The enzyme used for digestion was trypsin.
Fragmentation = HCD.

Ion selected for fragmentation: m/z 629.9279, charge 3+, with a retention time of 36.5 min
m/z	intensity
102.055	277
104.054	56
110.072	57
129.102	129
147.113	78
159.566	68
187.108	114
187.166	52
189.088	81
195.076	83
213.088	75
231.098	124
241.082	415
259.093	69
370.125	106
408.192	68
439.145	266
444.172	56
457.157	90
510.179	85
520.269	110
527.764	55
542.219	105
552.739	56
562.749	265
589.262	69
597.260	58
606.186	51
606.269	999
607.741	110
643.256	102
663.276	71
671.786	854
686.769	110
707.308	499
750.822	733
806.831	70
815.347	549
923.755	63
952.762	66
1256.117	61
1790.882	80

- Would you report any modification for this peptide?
  Yes, namely carbamidomethylation on C13.

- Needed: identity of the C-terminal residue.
  K, that is, lysine.

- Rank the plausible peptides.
  EEESAMSSDRMDC[+57.0215]GRK
Reliability: near certain, 99%

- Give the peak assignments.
  a1: 102.055
M immonium: 104.054
y1-18: 129.102
y1: 147.113
a2: 231.098
b2-18: 241.082
b2: 259.093
b3-18: 370.125
b4-18: 457.157
y4: 520.269
y9^2+: 562.749
y10-18^2+: 597.260
y10^2+: 606.269
y11-17^2+: 663.276
y11^2+: 671.786
y12^2+: 707.308
y13^2+: 750.822
y14-17^2+: 806.831
y14^2+: 815.347

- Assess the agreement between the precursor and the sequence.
  Error +3.3 ppm vs. calculated m/z 629.9258.

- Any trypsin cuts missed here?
  The enzyme failed to cut after R10 and R15, giving a count of 2.